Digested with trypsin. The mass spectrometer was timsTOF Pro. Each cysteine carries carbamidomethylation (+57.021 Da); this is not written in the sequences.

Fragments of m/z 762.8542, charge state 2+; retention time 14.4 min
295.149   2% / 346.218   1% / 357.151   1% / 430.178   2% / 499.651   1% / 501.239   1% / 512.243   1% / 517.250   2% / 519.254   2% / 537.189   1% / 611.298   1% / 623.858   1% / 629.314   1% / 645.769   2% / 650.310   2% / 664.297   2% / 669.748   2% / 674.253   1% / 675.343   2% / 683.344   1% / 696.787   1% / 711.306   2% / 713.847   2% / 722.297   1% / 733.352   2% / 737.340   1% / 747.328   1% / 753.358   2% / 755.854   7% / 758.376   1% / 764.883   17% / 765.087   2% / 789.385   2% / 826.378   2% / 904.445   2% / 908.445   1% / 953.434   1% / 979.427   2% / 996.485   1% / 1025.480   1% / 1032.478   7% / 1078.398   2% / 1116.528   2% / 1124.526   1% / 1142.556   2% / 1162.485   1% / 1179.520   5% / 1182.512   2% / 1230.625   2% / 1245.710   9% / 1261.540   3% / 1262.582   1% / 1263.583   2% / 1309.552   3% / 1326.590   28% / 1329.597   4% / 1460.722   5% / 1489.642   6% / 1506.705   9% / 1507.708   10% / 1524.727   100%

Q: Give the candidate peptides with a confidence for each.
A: VVFM(ox)QDNENSVAR (prob. 90%)

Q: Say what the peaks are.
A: 346.218 is b3, 675.343 is y6, 789.385 is y7, 979.427 is b8, 1032.478 is y9, 1162.485 is b10-H2O, 1179.520 is y10, 1261.540 is b11-H2O, 1262.582 is y11-CH4SO, 1309.552 is y11-NH3, 1326.590 is y11, 1524.727 is prec

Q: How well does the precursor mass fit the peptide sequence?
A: Calculated m/z 762.8592 implies an error of -6.6 ppm.

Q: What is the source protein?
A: DUF2817 domain-containing protein (L916_13575, W2ILB4), residues 302 to 314 (not unique: other genes encoding it, 2).

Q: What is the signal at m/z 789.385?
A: m/z 789.385 corresponds to y7, i.e. the last 7 residues (NENSVAR), charge 1+.

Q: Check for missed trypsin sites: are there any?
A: No missed cleavages.